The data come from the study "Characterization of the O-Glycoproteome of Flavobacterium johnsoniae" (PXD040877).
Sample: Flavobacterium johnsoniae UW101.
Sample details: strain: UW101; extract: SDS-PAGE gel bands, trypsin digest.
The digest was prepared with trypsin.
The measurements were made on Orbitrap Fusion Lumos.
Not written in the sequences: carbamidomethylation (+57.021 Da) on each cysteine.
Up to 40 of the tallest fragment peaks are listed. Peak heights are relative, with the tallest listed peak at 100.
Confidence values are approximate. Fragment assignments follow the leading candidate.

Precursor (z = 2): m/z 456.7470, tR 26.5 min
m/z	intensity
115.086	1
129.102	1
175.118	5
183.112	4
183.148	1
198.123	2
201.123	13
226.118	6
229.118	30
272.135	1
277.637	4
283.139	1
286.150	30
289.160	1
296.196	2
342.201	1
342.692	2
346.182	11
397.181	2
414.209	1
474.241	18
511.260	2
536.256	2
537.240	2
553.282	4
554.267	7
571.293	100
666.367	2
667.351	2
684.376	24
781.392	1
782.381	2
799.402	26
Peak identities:
ion	m/z
y1	175.118
y2	289.160
y3	346.182
y4	474.241
y5	571.293
y5++	286.150
y6	684.376
y6++	342.692
y7	799.402
b2	229.118
b3	342.201
y2-NH3	272.135
y5-NH3	554.267
y5-NH3++	277.637
y6-NH3	667.351
y7-H2O	781.392
y7-NH3	782.381
a2	201.123
internal-PQ-CO	198.123
internal-PQ	226.118
internal-PQG	283.139
internal-PQGN	397.181
Peptide candidates:
  IDLPQGNR (99%)
Chemical formula: C38H65N13O13 | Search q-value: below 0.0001 | Observed mass: 911.479 Da | Order not fixed by the main ion series: none